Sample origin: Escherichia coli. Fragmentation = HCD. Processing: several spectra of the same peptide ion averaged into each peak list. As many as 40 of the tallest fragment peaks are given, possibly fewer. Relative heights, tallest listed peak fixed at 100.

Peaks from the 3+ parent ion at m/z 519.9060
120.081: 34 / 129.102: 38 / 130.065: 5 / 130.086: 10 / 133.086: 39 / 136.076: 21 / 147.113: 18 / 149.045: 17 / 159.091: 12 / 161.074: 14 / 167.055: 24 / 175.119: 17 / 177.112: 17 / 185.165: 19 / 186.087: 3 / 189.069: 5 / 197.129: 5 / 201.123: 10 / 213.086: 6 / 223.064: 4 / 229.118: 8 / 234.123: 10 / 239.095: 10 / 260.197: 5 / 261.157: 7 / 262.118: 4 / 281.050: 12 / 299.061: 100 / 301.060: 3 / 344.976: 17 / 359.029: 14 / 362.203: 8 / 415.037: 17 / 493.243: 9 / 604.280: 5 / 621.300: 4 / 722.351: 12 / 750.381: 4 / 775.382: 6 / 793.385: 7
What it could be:
  GMNFTDVATQMTNK (0.99)
Theoretical neutral mass: 1556.6963 Da; Matched intensity: 31%; Backbone bonds with an ion: 8 of 13; Protein's organism: Escherichia coli
Assigned peaks:
immonium F	120.081
y1-H2O	129.102
y1-NH3	130.086
y1	147.113
a2	161.074
b2	189.069
y2	261.157
y3	362.203
y4	493.243
y5-NH3	604.280
y5	621.300
y6	722.351
y7-H2O	775.382
y7	793.385